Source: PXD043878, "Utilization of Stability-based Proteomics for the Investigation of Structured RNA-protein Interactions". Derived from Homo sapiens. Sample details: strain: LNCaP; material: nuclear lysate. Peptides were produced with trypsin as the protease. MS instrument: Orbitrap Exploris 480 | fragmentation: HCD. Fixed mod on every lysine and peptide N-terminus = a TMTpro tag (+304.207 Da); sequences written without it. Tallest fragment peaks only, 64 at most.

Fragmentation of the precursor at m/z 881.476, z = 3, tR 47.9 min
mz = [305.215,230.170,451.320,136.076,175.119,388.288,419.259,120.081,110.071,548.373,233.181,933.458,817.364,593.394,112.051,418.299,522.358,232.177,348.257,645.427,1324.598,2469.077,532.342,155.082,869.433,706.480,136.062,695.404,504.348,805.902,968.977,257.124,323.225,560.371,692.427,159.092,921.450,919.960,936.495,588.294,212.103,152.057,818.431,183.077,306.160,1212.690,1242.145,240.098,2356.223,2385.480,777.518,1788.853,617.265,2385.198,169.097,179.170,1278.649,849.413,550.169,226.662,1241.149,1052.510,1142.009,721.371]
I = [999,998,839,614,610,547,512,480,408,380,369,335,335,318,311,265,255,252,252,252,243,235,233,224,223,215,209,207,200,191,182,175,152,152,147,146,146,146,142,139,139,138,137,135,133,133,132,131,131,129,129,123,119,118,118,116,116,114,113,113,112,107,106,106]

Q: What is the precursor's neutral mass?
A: The neutral mass is 2641.406 Da, from (m/z − 1.00728) × 3.

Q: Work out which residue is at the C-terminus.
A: Lysine [K].

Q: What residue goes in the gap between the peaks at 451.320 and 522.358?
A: The interval measures 71.038 and matches alanine (A), residue mass 71.037.

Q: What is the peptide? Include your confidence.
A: NYLWREENAEQQALAAK (98%)

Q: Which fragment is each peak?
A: 136.076: imm Y | 159.092: imm W | 305.215: cleaved tag | 419.259: b1 | 451.320: y1 | 504.348: y2-H2O | 522.358: y2 | 593.394: y3 | 695.404: b3 | 706.480: y4 | 777.518: y5 | 869.433: b11++ | 933.458: b12++ | 968.977: b13++ | 1278.649: b7-NH3

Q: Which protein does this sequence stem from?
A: Structural maintenance of chromosomes protein 3 (SMC3, Q9UQE7), residues 470 to 486.